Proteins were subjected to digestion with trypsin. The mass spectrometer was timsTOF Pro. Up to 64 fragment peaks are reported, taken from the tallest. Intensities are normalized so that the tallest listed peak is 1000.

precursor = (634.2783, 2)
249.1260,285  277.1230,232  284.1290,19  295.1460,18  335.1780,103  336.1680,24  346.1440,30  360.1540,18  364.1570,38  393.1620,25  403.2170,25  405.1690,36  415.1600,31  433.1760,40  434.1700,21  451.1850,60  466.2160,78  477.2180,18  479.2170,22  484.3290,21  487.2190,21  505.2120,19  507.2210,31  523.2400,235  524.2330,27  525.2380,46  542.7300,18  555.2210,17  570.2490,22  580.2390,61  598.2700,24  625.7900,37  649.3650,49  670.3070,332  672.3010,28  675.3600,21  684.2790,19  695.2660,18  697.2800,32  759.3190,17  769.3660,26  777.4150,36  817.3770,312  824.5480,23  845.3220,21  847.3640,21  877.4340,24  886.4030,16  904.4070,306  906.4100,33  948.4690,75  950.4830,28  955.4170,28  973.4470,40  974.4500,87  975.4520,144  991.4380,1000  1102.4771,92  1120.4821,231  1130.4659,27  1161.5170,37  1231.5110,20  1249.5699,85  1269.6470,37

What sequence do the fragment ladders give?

The neutral mass is 1266.542 Da for the 2+ precursor at m/z 634.2783.

In the y series, reading runs from the C-terminus and begins at water plus a proton (19.018):
y? 335.1780: +316.1602 = an unread stretch
y? 466.2160: +131.0380 = M
y? 523.2400: +57.0240 = G
y? 670.3070: +147.0670 = F
y? 817.3770: +147.0700 = F
y? 904.4070: +87.0300 = S
y? 991.4380: +87.0310 = S
y? 1120.4821: +129.0441 = E
Subtract the last y ion from the whole peptide (MH+): 147.07 = F

For the b series, read from the N-terminus and start from a proton (1.007):
b2 277.1230: +276.1157 = a gap that may be E + F (this step gives no order)
b3 364.1570: +87.0340 = S
b4 451.1850: +87.0280 = S

Together the steps give FESSFFGM<gap 316.1602>, with each open stretch written as its mass.

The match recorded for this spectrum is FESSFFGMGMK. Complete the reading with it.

GMK accounts for the 316.1602 gap (calc. 316.157).
Whole peptide: calculated 1266.541 Da, measured 1266.542.

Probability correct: 0.99
Assignments: a_2 (249.1260) | b_2 (277.1230) | internal FF (295.1460) | y_3 (335.1780) | b_3-H2O (346.1440) | b_3 (364.1570) | internal FGMG (393.1620) | b_4-H2O (433.1760) | b_4 (451.1850) | y_4 (466.2160) | y_9-H2O^2+ (487.2190) | y_5 (523.2400) | b_5-H2O (580.2390) | y_6 (670.3070) | y_7 (817.3770) | y_8-H2O (886.4030) | y_8 (904.4070) | y_9 (991.4380) | y_10-H2O (1102.4771) | y_10 (1120.4821)